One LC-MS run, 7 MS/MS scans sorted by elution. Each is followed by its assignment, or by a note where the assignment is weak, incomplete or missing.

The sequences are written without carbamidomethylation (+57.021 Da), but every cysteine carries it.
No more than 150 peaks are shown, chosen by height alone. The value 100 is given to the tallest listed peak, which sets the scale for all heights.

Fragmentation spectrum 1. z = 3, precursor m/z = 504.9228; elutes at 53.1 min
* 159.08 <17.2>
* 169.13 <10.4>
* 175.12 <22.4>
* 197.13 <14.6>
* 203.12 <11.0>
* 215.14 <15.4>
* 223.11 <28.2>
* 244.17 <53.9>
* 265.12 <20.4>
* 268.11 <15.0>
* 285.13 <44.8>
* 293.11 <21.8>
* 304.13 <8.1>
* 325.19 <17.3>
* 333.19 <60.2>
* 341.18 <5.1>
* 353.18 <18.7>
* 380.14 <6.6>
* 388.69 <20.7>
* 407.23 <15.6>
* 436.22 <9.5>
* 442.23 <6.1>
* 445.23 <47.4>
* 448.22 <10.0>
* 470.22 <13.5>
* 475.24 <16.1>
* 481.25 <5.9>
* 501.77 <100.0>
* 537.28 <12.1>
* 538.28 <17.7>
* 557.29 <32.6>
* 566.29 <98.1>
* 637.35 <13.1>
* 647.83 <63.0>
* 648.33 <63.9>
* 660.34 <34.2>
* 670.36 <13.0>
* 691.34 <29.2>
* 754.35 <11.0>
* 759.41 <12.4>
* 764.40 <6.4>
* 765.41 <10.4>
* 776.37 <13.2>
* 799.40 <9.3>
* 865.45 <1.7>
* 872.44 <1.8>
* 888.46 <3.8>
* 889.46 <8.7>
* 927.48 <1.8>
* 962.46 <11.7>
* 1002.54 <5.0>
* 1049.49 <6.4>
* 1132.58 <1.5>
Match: FHPVSGEVN[Ammonia-loss]GVYPK, fair, 70%
Labelled peaks: 244.17 [y2], 407.23 [y3], 660.34 [y6], 759.41 [y7], 566.29 [y11^2+], 285.13 [b2], 481.25 [b4], 754.35 [b7], 436.22 [y8-NH3^2+], 557.29 [y11-H2O^2+], 341.18 [int(PVSG)], 353.18 [int(VN[Ammonia-loss]GV)], 470.22 [int(PVSGE)]

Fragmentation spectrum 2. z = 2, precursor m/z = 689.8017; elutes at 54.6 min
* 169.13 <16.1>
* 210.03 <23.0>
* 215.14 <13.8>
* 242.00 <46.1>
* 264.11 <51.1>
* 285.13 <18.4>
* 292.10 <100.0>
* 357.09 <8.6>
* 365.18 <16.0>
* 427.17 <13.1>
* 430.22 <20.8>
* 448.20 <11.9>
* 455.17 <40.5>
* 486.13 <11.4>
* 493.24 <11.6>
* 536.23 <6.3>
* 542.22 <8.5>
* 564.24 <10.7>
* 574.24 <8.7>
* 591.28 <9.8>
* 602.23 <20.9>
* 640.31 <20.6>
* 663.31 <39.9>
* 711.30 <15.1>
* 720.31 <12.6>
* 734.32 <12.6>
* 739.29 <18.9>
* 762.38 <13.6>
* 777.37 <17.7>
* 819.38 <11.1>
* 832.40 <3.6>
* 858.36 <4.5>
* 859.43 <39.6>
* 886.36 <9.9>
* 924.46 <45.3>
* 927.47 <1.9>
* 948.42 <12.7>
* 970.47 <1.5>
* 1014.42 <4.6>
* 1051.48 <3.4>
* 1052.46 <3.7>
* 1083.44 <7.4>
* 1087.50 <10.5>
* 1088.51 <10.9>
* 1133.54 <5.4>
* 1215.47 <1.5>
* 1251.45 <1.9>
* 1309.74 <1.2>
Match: GN[Ammonia-loss]HYFHFQSMK, fair, 70%
Labelled peaks: 365.18 [y3], 493.24 [y4], 640.31 [y5], 777.37 [y6], 1087.50 [y8], 292.10 [b3], 455.17 [b4], 602.23 [b5], 739.29 [b6], 886.36 [b7], 1014.42 [b8], 1083.44 [b9-H2O], 542.22 [b9-H2O^2+], 1215.47 [b10-NH3], 264.11 [a3], 427.17 [a4], 574.24 [a5], 711.30 [a6], 858.36 [a7], 285.13 [int(FH)], 448.20 [int(HYF)], 1088.51 [y8 isotope]

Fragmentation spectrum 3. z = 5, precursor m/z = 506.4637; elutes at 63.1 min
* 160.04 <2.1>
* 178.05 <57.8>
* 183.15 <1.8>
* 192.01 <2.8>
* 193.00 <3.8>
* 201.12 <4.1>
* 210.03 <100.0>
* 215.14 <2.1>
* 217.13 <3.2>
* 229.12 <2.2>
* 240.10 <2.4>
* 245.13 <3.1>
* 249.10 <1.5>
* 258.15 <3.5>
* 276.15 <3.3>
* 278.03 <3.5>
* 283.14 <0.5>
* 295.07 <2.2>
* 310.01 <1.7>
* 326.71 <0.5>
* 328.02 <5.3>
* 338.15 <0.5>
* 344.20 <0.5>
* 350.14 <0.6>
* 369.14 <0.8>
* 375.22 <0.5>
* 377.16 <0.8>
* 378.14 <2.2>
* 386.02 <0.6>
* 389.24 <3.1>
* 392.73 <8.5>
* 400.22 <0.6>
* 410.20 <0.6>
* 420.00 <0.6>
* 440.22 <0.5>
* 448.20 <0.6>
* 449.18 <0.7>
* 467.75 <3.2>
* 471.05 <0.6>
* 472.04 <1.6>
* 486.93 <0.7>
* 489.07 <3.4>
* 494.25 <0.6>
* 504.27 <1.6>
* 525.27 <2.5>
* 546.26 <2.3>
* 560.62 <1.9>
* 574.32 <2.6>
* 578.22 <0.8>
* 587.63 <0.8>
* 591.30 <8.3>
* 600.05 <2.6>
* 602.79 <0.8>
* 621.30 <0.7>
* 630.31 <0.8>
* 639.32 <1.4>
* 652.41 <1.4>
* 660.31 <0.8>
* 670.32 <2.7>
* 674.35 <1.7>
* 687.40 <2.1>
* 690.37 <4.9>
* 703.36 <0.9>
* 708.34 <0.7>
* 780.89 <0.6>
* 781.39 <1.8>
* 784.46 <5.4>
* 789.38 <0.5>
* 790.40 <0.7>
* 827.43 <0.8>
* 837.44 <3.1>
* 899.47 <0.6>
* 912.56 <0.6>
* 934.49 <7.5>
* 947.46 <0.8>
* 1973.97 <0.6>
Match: IQEHAEKIQEQMKPFVSDIEK selected as M+1, good, 90%
PTMs: none
Intensity explained: 14%
Residues the ladder does not order: I1-K13, E20-K21
Labelled peaks: 276.15 [y2], 389.24 [y3], 504.27 [y4], 591.30 [y5], 690.37 [y6], 837.44 [y7], 934.49 [y8], 467.75 [y8^2+], 258.15 [y2-H2O], 780.89 [y13-H2O^2+], 781.39 [y13-NH3^2+], 410.20 [b7-NH3^2+]

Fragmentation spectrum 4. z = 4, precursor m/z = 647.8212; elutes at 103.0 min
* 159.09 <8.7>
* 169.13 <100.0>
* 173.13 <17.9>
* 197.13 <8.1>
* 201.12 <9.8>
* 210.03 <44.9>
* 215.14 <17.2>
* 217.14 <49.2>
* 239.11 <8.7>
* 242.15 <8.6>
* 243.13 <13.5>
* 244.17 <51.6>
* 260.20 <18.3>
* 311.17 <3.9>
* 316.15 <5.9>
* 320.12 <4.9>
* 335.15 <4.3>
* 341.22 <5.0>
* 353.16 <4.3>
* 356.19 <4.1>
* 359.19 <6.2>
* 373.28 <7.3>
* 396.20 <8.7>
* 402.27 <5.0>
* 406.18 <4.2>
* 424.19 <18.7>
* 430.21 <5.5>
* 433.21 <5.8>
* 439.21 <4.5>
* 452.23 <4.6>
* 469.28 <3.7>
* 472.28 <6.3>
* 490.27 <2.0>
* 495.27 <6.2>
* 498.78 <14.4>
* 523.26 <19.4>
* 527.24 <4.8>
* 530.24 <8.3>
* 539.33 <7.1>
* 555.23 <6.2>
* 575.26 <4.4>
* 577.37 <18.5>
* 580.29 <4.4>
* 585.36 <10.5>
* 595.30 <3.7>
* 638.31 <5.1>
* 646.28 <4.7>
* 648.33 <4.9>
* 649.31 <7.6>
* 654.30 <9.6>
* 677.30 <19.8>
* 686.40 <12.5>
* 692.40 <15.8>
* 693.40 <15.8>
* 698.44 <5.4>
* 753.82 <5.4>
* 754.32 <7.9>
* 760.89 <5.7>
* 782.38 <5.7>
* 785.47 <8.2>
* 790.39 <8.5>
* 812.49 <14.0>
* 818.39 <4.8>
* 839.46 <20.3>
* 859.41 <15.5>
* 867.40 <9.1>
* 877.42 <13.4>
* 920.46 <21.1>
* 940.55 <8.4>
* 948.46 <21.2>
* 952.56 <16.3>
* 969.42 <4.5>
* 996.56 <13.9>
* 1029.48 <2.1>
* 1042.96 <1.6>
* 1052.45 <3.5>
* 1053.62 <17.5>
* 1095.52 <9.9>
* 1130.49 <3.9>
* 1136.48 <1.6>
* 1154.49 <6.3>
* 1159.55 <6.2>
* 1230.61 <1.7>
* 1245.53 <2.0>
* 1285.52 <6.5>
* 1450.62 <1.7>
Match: LMANTHVWDSENHTIFN[Deamidated]GFLLK, good, 90%
PTMs: deamidation on N17
Intensity explained: 24%
Residues the ladder does not order: L1-N4, T5-W8, S10-H13, G18-F19, L21-K22
Labelled peaks: 260.20 [y2], 373.28 [y3], 577.37 [y5], 692.40 [y6], 839.46 [y7], 952.56 [y8], 1053.62 [y9], 760.89 [y13^2+], 818.39 [y14^2+], 430.21 [b4], 217.14 [a2], 320.12 [int(FN[Deamidated]G)], 335.15 [int(NTH-H2O)], 353.16 [int(NTH)], 424.19 [int(ANTH)], 433.21 [int(IFN[Deamidated]G)], 159.09 [imm W]

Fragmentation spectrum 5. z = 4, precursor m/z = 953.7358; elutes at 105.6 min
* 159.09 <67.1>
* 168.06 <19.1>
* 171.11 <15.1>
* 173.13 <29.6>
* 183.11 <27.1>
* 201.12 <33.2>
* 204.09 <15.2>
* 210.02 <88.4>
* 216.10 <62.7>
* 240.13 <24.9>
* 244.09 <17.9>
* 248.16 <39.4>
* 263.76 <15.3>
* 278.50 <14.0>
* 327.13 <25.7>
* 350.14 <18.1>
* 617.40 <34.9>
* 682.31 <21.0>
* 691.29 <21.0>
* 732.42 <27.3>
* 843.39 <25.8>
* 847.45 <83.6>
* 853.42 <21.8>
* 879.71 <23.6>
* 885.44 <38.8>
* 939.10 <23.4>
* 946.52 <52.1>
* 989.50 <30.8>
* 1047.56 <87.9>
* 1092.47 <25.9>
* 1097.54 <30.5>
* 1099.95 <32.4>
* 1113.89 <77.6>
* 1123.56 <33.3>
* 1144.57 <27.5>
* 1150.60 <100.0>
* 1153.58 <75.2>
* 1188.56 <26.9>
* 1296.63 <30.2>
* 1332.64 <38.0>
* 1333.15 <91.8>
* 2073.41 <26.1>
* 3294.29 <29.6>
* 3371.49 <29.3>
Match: TNQQGAVWHDFNLPNLDRDITVEVTVDDQKITK selected as M+2, tentative, 50% / TNQQGAVWHDFNLPN[Deamidated]LDRDITVEVTVDDQKITK selected as M+1, speculative, 35%
Labelled peaks under the best match: 248.16 [y2], 617.40 [y5], 732.42 [y6], 847.45 [y7], 946.52 [y8], 1047.56 [y9], 216.10 [b2], 1332.64 [b23^2+], 327.13 [b3-NH3], 682.31 [b7-NH3], 691.29 [b12-NH3^2+], 159.09 [imm W], 1333.15 [b23^2+ isotope]

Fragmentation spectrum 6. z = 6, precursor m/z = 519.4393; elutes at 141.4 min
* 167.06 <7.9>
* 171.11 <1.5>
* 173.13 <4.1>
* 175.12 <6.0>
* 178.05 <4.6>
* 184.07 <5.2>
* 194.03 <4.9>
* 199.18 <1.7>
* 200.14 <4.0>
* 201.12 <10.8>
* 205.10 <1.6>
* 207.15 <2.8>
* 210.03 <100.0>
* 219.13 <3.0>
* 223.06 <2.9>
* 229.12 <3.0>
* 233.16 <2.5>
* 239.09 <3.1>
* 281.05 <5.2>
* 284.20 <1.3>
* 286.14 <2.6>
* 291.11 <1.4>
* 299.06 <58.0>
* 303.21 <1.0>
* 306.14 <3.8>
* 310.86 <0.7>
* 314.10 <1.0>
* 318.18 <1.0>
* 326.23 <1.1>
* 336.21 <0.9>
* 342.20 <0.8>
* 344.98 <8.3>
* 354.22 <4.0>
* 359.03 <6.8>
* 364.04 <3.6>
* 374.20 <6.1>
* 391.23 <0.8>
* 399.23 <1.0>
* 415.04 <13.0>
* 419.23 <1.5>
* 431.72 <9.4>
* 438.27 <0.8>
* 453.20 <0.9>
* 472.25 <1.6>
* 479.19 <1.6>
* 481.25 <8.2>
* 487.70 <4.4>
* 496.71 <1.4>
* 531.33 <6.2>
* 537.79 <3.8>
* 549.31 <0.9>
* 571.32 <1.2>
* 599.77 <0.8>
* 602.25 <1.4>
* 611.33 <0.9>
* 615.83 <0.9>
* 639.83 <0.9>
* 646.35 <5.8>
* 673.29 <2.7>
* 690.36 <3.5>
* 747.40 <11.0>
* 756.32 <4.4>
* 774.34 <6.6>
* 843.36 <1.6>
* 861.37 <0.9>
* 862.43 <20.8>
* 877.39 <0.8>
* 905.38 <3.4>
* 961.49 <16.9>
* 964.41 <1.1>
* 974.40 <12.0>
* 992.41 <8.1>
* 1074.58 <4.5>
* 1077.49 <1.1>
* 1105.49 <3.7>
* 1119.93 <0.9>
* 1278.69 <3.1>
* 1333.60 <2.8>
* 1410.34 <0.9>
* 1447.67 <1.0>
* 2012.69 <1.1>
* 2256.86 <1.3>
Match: NSERDATMSILDIGLLTGFIVDTDDLKR selected as M+3, firm, 99%
PTMs: none
Intensity explained: 40%
Residues the ladder does not order: N1-D5, L11-D12, I13-L16, T17-G18, D25-L26
Labelled peaks: 175.12 [y1], 303.21 [y2], 531.33 [y4], 646.35 [y5], 747.40 [y6], 374.20 [y6^2+], 862.43 [y7], 431.72 [y7^2+], 961.49 [y8], 481.25 [y8^2+], 1074.58 [y9], 537.79 [y9^2+], 611.33 [y10^2+], 690.36 [y12^2+], 602.25 [b5], 673.29 [b6], 774.34 [b7], 905.38 [b8], 453.20 [b8^2+], 992.41 [b9], 496.71 [b9^2+], 1105.49 [b10], 1333.60 [b12], 200.14 [y3-NH3^2+], 472.25 [y8-H2O^2+], 184.07 [b2-H2O], 314.10 [b3-NH3], 756.32 [b7-H2O], 974.40 [b9-H2O], 487.70 [b9-H2O^2+], 964.41 [a9], 1077.49 [a10], 284.20 [int(IGL)], 286.14 [int(DIG)], 306.14 [int(TGF)], 318.18 [int(GFI)], 342.20 [int(ILD)], 399.23 [int(LDIG)], 419.23 [int(LTGF)]

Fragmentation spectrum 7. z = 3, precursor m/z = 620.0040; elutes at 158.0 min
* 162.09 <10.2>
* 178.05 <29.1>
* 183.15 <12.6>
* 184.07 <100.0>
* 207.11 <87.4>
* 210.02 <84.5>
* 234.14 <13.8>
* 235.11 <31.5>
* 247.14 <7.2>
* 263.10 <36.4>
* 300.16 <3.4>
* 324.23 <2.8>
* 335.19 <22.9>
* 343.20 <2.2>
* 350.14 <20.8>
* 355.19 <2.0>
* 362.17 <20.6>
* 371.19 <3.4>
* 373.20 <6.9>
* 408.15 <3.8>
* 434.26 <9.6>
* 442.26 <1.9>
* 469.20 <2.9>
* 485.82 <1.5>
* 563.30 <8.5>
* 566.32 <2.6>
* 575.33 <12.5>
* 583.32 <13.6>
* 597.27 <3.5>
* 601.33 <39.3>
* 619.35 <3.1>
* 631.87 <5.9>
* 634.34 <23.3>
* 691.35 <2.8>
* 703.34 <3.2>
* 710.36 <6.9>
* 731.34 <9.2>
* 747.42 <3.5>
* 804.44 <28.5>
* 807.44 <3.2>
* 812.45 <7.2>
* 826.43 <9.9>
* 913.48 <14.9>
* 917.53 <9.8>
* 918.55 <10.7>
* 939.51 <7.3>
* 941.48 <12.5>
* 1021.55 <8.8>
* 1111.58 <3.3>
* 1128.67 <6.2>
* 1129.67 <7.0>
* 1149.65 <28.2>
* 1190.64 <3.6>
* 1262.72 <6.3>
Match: unknown

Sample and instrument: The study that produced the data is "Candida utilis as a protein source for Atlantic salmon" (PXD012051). In terms of species, the sample is from Salmo salar. Recorded for this sample: material: blood plasma. Enzyme used for proteolysis: trypsin. Spectra were acquired on Q Exactive.